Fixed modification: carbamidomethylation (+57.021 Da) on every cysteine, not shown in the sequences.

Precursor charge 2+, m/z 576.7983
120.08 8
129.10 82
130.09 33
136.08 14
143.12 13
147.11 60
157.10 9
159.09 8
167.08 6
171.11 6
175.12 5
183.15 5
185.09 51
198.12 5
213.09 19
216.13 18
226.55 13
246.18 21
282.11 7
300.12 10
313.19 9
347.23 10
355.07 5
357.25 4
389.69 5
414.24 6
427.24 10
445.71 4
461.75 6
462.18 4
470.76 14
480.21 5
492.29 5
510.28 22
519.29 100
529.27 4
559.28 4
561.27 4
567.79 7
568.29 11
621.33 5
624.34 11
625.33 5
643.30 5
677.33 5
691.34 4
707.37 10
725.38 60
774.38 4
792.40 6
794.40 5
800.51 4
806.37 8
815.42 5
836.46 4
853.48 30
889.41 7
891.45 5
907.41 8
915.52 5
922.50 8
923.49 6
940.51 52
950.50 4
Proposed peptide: DPSKTNYTVK
Reliability: 99%
Alternatives: none close
Modified residues: none; Neutral mass: 1151.582 Da; Cleavage: one end was not made by the enzyme; Stretches of unproven order: none
Interpreted peaks: y1-H2O (129.10), y1-NH3 (130.09), immonium Y (136.08), y1 (147.11), a2 (185.09), int SK-H2O (198.12), b2 (213.09), int SK (216.13), y2 (246.18), b3-H2O (282.11), b3 (300.12), int PSK (313.19), y3 (347.23), y7 2+ (427.24), y8-H2O 2+ (461.75), y8 2+ (470.76), int TNYT (480.21), y9-H2O 2+ (510.28), y9 2+ (519.29), p-H2O 2+ (567.79), p-NH3 2+ (568.29), y5 (624.34), b6 (643.30), int PSKTNY (691.34), y6-H2O (707.37), y6 (725.38), b7 (806.37), y7-NH3 (836.46), y7 (853.48), b8-H2O (889.41), b8 (907.41), y8-H2O (922.50), y8-NH3 (923.49), y8 (940.51)

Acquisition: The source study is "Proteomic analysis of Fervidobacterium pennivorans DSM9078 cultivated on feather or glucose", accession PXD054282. Species: Fervidobacterium pennivorans DSM 9078. Experimental condition: strain: DSM 9078; genome: CP003260. Digestion protease: trypsin. The data come from Orbitrap Exploris 480.